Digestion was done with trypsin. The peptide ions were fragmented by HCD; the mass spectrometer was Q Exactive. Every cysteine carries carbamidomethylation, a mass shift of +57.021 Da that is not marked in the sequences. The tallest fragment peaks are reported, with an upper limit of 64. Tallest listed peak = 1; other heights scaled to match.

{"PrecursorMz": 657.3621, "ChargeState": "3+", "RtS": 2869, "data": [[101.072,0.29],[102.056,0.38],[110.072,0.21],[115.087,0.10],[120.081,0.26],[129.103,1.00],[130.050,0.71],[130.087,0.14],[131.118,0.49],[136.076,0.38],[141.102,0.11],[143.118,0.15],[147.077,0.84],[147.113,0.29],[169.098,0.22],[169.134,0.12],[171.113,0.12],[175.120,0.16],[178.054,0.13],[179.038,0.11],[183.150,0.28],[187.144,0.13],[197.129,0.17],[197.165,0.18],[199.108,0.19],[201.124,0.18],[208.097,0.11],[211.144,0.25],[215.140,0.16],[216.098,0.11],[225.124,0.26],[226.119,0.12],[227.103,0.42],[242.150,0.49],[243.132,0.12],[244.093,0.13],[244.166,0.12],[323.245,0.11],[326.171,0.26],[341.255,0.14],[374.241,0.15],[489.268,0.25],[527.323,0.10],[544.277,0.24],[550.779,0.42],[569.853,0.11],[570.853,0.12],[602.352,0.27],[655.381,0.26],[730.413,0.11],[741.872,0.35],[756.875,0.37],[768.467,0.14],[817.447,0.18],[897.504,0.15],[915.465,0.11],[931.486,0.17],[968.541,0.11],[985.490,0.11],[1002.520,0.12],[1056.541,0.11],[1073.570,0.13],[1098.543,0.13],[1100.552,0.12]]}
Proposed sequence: KVAVEQLEAANSQIDQVK
Certainty: 0.99
Also possible: -
Modified residues: none
Observed mass: 1969.064 Da
Residues the ladder does not order: K1-E5, Q16-V17
Explained peaks:
101.07  imm. Q
102.06  imm. E
129.10  y1-H2O
130.09  y1-NH3
141.10  b3-H2O²⁺
147.11  y1
211.14  b2-NH3
374.24  y3
489.27  y4
527.32  b5
602.35  y5
655.38  b6
730.41  y6
768.47  b7
817.45  y7
897.50  b8
931.49  y8
968.54  b9
985.49  y9-NH3
1002.52  y9
1056.54  y10-NH3
1073.57  y10